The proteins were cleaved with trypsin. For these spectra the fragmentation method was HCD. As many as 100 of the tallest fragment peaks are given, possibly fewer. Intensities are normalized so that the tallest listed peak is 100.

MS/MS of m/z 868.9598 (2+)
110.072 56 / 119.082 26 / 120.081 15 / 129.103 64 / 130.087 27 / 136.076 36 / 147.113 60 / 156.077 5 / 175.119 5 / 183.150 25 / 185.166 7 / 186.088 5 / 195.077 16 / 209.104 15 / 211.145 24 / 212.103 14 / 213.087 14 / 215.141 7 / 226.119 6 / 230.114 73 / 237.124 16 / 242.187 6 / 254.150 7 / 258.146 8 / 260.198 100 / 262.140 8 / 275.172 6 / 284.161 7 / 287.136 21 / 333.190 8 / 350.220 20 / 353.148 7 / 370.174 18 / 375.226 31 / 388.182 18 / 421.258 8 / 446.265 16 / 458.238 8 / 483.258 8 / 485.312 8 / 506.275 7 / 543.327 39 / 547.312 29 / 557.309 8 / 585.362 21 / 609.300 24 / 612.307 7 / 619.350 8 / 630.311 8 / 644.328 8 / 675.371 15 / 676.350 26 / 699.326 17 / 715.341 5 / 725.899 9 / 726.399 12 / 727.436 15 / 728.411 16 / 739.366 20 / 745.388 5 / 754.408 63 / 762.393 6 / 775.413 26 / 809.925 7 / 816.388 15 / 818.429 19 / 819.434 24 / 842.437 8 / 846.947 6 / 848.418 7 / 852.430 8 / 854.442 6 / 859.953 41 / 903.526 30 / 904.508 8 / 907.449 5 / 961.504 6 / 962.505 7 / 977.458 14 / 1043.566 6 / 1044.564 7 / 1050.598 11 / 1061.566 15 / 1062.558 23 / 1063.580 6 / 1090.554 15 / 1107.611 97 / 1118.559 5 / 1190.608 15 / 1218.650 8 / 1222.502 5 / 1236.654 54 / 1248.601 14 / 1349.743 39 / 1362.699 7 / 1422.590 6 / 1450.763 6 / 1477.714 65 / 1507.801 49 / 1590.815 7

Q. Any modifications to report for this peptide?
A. No, none.

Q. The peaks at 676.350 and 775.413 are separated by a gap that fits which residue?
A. The two peaks differ by 99.063; this matches valine (V), residue mass 99.068.

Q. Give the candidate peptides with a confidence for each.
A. TQGTLEGFKVETADLK 0.99

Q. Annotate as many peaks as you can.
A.
- y2, 260.198
- y10, 1107.611
- b2, 230.114
- b14, 1477.714
- y1-H2O, 129.103
- y14++, 754.408
- y1, 147.113
- y11, 1236.654
- y14, 1507.801
- p-H2O++, 859.953
- y12, 1349.743
- y3, 375.226
- y8, 903.526
- y5, 547.312
- y1-NH3, 130.087
- y6, 676.350
- y7, 775.413
- b3, 287.136
- b14++, 739.366
- y15++, 818.429
- b4-H2O, 370.174
- b4, 388.182
- y4, 446.265
- y12++, 675.371
- b8-H2O, 816.388
- b10, 1061.566
- b11, 1190.608
- immonium F, 120.081
- b2-H2O, 212.103
- b2-NH3, 213.087
- y13++ iso1, 726.399
- y9, 1050.598
- y13++, 725.899
- b5-H2O, 483.258
- y11-H2O, 1218.650
- b6, 630.311
- b10-H2O iso1, 1044.564
- b13, 1362.699
- b15, 1590.815
- y15-NH3++, 809.925
- b9, 962.505
- internal TL, 215.141
- b6-H2O, 612.307
- b10-H2O, 1043.566
- y2-H2O, 242.187
- y13, 1450.763
- y14-H2O++, 745.388
- internal QG, 186.088

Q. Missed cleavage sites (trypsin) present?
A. n = 1; after K9.

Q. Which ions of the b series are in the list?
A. b2, b3, b4, b6, b9, b10, b11, b13, b14 and b15.